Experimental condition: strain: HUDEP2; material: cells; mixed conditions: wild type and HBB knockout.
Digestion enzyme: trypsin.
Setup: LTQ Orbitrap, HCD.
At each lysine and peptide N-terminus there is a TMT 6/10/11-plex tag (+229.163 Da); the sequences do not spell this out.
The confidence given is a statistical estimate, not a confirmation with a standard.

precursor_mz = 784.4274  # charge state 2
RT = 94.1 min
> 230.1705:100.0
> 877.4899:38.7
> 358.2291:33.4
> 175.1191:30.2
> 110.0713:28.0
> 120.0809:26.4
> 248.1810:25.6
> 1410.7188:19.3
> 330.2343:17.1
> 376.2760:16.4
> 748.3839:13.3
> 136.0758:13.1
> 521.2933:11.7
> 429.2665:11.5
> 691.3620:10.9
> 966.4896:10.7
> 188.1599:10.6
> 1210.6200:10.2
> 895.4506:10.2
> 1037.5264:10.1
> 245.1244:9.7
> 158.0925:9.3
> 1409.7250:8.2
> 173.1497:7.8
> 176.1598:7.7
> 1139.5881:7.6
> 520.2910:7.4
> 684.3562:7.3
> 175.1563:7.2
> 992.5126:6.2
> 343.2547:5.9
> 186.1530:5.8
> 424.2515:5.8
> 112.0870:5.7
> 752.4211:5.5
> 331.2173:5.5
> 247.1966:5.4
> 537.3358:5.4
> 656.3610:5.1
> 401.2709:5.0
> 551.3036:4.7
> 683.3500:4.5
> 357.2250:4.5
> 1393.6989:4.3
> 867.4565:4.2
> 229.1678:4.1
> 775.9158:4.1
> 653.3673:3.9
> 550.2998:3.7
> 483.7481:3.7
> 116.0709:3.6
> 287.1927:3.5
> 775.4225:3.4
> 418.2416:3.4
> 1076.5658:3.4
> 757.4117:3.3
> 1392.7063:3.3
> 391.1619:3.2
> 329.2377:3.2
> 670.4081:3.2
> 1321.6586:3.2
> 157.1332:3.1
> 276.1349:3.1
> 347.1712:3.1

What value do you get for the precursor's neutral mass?
1566.840 Da, where the mass equals 2 times (m/z − 1.00728).

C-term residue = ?
R (arginine).

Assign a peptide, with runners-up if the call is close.
1) QAFDGFAALGVSR (0.99)

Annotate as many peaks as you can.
{"cleaved tag": 230.1705, "y9": 877.4899, "b1": 358.2291, "y1": 175.1191, "imm. F": 120.0809, "a1": 330.2343, "b5": 748.3839, "b2": 429.2665, "b4": 691.3620, "b7": 966.4896, "y12": 1210.6200, "b6": 895.4506, "b8": 1037.5264, "y2-NH3": 245.1244, "y1-NH3": 158.0925, "y11": 1139.5881, "y10": 992.5126, "imm. R-NH3": 112.0870, "a2": 401.2709, "a6": 867.4565, "precursor-NH3++": 775.9158, "precursor-H2O++": 775.4225, "y4": 418.2416, "AFDG internal": 391.1619, "GFA internal": 276.1349, "GFAA internal": 347.1712}